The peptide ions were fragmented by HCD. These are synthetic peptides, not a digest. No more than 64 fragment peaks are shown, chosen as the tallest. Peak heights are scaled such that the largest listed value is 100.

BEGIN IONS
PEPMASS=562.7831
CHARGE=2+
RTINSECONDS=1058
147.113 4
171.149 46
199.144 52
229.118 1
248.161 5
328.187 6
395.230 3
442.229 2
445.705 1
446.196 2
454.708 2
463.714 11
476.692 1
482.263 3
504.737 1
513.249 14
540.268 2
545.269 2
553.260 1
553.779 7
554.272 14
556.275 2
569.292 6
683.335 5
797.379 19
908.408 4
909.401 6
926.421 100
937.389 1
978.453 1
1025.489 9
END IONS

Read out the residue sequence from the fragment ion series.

The precursor sits at m/z 562.7831 with charge 2+, so the neutral mass is 1123.552 Da.

y series, read from the C-terminus, starting from water plus a proton (19.018):
y1 147.113: +128.095 = K
y2 248.161: +101.048 = T
y3 395.230: +147.069 = F
y4 482.263: +87.033 = S
y5 569.292: +87.029 = S
y6 683.335: +114.043 = N
y7 797.379: +114.044 = N
y8 926.421: +129.042 = E
y9 1025.489: +99.068 = V
End of the y ladder to MH+: 99.07 = V

Reading from the N-terminal end, the b series starts at a proton (1.007):
b2 199.144: +198.137 = maybe V + V
b3 328.187: +129.043 = E
b4 442.229: +114.042 = N
b5 556.275: +114.046 = N
b ion 978.453: +422.178 = a stretch that the mass alone does not identify
From: last b ion; to: whole peptide (MH+ - H2O); difference: 128.10 = K

Match: VVENNSSFTK, calculated mass 1123.551 Da.

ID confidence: 0.99
Fragment matches:
y_1	147.11
y_2	248.16
y_3	395.23
y_4	482.26
y_5	569.29
y_6	683.34
y_7	797.38
y_8	926.42
y_8^2	463.71
y_9	1025.49
y_9^2	513.25
b_2	199.14
b_3	328.19
b_4	442.23
b_5	556.28
b_9	978.45
y_8-H2O	908.41
y_8-NH3	909.40
y_8-H2O^2	454.71
y_9-NH3^2	504.74
a_2	171.15
precursor-H2O^2	553.78
precursor-NH3^2	554.27
int VE	229.12